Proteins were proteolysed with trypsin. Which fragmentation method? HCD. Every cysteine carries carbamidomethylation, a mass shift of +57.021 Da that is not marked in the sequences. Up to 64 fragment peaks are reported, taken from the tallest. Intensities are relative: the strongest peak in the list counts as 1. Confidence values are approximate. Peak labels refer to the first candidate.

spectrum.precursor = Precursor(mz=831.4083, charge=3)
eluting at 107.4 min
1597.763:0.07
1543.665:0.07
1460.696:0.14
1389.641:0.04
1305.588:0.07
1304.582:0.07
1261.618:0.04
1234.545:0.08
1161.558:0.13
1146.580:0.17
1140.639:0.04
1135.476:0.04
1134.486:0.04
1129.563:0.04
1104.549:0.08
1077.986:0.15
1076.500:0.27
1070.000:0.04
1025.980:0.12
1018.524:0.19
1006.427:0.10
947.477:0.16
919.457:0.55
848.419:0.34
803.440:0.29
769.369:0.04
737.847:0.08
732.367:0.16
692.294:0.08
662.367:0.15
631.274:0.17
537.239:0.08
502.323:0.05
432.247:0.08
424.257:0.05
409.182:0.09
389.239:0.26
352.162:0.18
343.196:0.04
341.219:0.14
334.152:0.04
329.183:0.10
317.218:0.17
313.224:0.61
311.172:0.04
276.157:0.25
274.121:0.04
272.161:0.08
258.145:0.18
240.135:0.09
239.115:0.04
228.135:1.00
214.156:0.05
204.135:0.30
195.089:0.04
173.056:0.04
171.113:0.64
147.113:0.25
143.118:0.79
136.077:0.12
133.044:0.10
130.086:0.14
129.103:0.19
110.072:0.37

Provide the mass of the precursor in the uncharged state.
Result 2491.203 Da; calc: (m/z − 1.00728) × 3.

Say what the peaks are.
147.113,y1+ +K
276.157,y2+ +E
389.239,y3+ +I
502.323,y4+ +I
848.419,y7+ +GEC
919.457,y8+ +A
1018.524,y9+ +V
1146.580,y10+ +Q
1261.618,y11+ +D
1460.696,y13+ +AQ
1597.763,y14+ +H
1025.980,y18++
1076.500,y19++ +T
1161.558,y21++ +GI
171.113,b2+ +VA
228.135,b3+ +G
341.219,b4+ +I
737.847,b14++
129.103,y1-H2O+
130.086,y1-NH3+
258.145,y2-H2O+
1129.563,y10-NH3+
424.257,b5-H2O+
143.118,a2+
313.224,a4+
272.161,GIT internal
274.121,CI internal
329.183,GITG internal
343.196,AGIT internal
110.072,immonium H
133.044,immonium C(cam)

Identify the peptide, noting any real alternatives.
{"VAGITGVCHHAQDQVAGECIIEK": "confident, 99%"}

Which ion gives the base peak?
Peak at m/z 228.135, assigned b3+: the first 3 residues (VAG), charge 1+.

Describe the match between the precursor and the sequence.
Error in ppm: +3.3 (calculated m/z 831.4055).

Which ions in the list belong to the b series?
b2, b3, b4 and b14.

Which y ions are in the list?
y1, y2, y3, y4, y7, y8, y9, y10, y11, y13, y14, y18, y19 and y21.